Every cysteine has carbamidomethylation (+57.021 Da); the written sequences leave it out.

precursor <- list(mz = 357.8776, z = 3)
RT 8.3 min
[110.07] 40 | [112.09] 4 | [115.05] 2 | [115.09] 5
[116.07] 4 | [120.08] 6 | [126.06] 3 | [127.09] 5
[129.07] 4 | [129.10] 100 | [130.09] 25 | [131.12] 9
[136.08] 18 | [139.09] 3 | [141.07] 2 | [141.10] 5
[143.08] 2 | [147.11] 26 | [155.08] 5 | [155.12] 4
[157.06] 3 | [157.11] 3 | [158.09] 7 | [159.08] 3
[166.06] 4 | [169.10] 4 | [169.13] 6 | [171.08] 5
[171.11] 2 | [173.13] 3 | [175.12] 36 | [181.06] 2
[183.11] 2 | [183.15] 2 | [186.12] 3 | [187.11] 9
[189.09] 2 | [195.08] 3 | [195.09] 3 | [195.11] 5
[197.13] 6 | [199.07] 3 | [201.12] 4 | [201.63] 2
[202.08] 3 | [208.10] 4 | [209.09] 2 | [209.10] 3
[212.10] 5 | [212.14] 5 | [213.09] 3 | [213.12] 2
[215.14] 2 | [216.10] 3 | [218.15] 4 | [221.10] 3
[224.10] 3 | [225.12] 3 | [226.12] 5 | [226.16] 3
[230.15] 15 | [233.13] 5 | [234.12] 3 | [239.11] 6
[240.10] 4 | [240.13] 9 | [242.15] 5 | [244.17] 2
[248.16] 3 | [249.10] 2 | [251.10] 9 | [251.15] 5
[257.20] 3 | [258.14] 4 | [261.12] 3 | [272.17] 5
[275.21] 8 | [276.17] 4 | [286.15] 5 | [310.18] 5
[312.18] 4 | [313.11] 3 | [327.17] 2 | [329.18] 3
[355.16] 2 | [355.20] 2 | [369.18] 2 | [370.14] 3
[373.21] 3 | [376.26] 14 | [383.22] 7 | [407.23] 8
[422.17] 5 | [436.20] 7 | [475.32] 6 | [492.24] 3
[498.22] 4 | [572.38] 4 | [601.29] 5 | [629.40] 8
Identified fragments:
- y1-H2O, 129.10
- y1-NH3, 130.09
- y1, 147.11
- b2-NH3, 225.12
- b2, 242.15
- y2-H2O, 257.20
- y2, 275.21
- b3, 329.18
- y3, 376.26
- y8-NH3 2+, 407.23
- y4, 475.32
- y5, 572.38
- y6, 629.40
Suggested sequence: LQSNGPVTKK - near certain, 99%
Modifications: none | Molecular formula: C46H82N14O15 | Precursor error: +2.4 ppm | Intensity explained: 33% | Cleavages seen: 8 of 9 | Protein match: Nucleolar and coiled-body phosphoprotein 1 (Nolc1, E9Q5C9) | Protein's organism: Mus musculus

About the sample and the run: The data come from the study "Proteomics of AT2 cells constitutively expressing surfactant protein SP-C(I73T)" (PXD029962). In terms of species, the sample is from Mus musculus. Sample details: strain: C57BL/6J; material: isolated lung alveolar type 2 cells; genotype: wild type (WT/CreERT). The proteins underwent trypsin digestion. Instrument: Q Exactive HF; fragmentation: HCD.